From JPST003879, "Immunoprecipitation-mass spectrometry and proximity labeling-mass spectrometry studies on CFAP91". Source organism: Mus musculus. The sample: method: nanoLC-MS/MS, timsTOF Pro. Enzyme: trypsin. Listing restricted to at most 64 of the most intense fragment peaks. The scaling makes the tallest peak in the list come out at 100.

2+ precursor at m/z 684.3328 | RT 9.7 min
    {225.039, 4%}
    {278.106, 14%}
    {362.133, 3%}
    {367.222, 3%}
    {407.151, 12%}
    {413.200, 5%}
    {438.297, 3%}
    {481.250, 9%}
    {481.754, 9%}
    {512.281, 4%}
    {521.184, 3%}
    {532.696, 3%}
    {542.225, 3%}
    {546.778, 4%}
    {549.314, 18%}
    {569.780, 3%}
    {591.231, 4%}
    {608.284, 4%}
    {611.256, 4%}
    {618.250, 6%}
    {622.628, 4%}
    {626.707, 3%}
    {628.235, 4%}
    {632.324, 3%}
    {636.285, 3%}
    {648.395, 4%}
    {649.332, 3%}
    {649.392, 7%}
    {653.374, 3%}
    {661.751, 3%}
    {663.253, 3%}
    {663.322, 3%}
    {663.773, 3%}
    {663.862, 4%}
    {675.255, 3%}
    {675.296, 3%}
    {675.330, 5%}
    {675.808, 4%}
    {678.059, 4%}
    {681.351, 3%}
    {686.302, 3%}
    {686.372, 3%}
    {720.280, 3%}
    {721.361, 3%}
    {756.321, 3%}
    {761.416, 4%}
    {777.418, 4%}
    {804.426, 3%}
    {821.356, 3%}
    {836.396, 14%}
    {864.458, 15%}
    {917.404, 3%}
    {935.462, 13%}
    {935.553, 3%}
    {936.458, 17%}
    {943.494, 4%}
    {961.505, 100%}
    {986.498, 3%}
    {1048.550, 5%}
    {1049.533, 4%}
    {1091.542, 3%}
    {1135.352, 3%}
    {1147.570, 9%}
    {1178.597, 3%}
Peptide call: [+57.0215]-YGEPSEVFINR (70%)
Observed mass: 1366.651 Da
Fragment ions:
    {225.039, 4%} <unassigned>
    {278.106, 14%} <unassigned>
    {362.133, 3%} <unassigned>
    {367.222, 3%} <unassigned>
    {407.151, 12%} <b3+>
    {413.200, 5%} <PSEV internal>
    {438.297, 3%} <unassigned>
    {481.250, 9%} <y8++>
    {481.754, 9%} <y8++ iso1>
    {512.281, 4%} <unassigned>
    {521.184, 3%} <unassigned>
    {532.696, 3%} <unassigned>
    {542.225, 3%} <unassigned>
    {546.778, 4%} <unassigned>
    {549.314, 18%} <y4+>
    {569.780, 3%} <unassigned>
    {591.231, 4%} <b5+>
    {608.284, 4%} <unassigned>
    {611.256, 4%} <unassigned>
    {618.250, 6%} <unassigned>
    {622.628, 4%} <unassigned>
    {626.707, 3%} <unassigned>
    {628.235, 4%} <unassigned>
    {632.324, 3%} <unassigned>
    {636.285, 3%} <unassigned>
    {648.395, 4%} <y5+>
    {649.332, 3%} <unassigned>
    {649.392, 7%} <unassigned>
    {653.374, 3%} <unassigned>
    {661.751, 3%} <unassigned>
    {663.253, 3%} <unassigned>
    {663.322, 3%} <unassigned>
    {663.773, 3%} <unassigned>
    {663.862, 4%} <unassigned>
    {675.255, 3%} <unassigned>
    {675.296, 3%} <unassigned>
    {675.330, 5%} <prec-H2O++>
    {675.808, 4%} <prec-NH3++>
    {678.059, 4%} <unassigned>
    {681.351, 3%} <unassigned>
    {686.302, 3%} <unassigned>
    {686.372, 3%} <unassigned>
    {720.280, 3%} <b6+>
    {721.361, 3%} <unassigned>
    {756.321, 3%} <unassigned>
    {761.416, 4%} <unassigned>
    {777.418, 4%} <y6+>
    {804.426, 3%} <unassigned>
    {821.356, 3%} <unassigned>
    {836.396, 14%} <unassigned>
    {864.458, 15%} <y7+>
    {917.404, 3%} <unassigned>
    {935.462, 13%} <unassigned>
    {935.553, 3%} <unassigned>
    {936.458, 17%} <unassigned>
    {943.494, 4%} <y8-H2O+>
    {961.505, 100%} <y8+>
    {986.498, 3%} <unassigned>
    {1048.550, 5%} <unassigned>
    {1049.533, 4%} <unassigned>
    {1091.542, 3%} <unassigned>
    {1135.352, 3%} <unassigned>
    {1147.570, 9%} <y10+>
    {1178.597, 3%} <unassigned>